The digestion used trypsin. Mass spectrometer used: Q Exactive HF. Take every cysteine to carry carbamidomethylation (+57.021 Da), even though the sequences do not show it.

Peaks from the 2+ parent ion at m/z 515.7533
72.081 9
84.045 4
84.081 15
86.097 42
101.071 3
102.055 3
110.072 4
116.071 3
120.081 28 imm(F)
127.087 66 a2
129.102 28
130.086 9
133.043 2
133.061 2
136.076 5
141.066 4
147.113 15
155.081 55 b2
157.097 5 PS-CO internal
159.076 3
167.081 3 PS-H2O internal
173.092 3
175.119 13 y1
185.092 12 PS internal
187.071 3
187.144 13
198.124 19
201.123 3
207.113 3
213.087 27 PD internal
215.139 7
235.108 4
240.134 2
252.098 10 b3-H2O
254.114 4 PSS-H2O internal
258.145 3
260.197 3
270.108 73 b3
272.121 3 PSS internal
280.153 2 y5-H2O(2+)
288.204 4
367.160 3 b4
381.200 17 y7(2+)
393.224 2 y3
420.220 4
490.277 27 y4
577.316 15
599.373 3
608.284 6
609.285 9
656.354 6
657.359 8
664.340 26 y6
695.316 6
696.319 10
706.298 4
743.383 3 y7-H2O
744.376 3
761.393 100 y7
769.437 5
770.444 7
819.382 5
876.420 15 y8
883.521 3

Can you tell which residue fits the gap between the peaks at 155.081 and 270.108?
The observed gap, 115.027, agrees with the residue mass of aspartate (D), 115.027.

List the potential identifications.
1. GPDPSSPAFR (confidence 99%)

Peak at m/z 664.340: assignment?
Ion: y6. m/z: 664.340. Corresponds to the last 6 residues (SSPAFR), charge 1+.